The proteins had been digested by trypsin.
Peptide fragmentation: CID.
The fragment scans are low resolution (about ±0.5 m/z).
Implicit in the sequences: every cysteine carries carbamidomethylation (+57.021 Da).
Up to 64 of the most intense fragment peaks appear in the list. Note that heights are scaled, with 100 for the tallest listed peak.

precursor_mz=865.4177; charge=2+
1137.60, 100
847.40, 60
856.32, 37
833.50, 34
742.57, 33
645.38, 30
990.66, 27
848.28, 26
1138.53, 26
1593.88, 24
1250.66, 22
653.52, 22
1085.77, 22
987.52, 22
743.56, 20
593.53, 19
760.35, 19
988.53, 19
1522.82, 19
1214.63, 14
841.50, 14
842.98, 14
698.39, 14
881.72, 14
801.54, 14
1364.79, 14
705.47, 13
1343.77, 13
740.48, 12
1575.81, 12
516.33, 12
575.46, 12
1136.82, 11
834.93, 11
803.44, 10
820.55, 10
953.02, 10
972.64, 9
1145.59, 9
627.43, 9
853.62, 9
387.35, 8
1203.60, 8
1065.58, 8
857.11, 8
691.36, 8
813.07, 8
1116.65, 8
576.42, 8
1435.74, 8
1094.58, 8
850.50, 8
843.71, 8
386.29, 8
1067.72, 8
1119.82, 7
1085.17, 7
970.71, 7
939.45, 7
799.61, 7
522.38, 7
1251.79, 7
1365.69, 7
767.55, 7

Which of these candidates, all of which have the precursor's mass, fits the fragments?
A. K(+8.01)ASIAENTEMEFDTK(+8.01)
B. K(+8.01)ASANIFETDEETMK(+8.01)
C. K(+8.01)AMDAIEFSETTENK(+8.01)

B, sequence K(+8.01)ASANIFETDEETMK(+8.01).

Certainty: very high
Peak labels:
y3 387.35
y4 516.33
y5 645.38
y6 760.35
y8 990.66
y9 1137.60
y10 1250.66
y11 1364.79
y12 1435.74
y13 1522.82
y14 1593.88
b6 593.53
b7 740.48
b9 970.71
b10 1085.77
b11 1214.63
b12 1343.77
b14 1575.81
y5-H2O 627.43
y6-H2O 742.57
y7-H2O 843.71
y9-H2O 1119.82
b6-H2O 575.46
b10-H2O 1067.72
precursor-H2O++ 856.32
y6-H2O 13C 743.56
y9 13C 1138.53
y10 13C 1251.79
y11 13C 1365.69